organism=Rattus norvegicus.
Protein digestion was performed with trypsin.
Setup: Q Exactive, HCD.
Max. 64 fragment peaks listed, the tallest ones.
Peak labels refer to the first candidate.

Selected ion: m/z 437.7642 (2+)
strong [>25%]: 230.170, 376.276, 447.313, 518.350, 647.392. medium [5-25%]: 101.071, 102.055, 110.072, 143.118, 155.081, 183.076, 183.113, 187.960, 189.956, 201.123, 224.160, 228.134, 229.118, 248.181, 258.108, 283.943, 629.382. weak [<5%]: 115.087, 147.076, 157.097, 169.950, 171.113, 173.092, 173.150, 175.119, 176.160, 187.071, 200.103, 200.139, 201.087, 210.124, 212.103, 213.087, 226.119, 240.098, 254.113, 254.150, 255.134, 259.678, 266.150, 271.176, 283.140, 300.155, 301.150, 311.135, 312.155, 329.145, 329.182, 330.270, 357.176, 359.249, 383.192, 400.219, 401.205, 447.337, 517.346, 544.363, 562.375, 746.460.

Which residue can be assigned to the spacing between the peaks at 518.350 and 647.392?
The match is glutamate (E): gap 129.042, residue mass 129.043.

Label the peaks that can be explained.
mz,ion
101.071,a2
102.055,immonium E
143.118,int(AV-28)
171.113,int(AV)
173.092,int(EA-28)
183.076,int(EA-18)
200.139,a3
201.087,int(EA)
201.123,int(VE-28)
210.124,b3-18
228.134,b3
229.118,int(VE)
230.170,cleaved tag
300.155,int(AVE)
329.182,a4
357.176,b4
359.249,y1-17
376.276,y1
447.313,y2
518.350,y3
629.382,y4-18
647.392,y4
746.460,y5

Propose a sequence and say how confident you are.
GAVEAAK[TMT6plex]
Estimated confidence: 0.98
Not ruled out: none

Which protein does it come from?
Carboxypeptidase Q (Cpq, Q6IRK9), residues 190 to 196 (other genes whose proteins hold it: 1).

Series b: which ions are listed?
b3 and b4.

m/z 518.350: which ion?
The ion y3 accounts for m/z 518.350: the last 3 residues (AAK), charge 1+.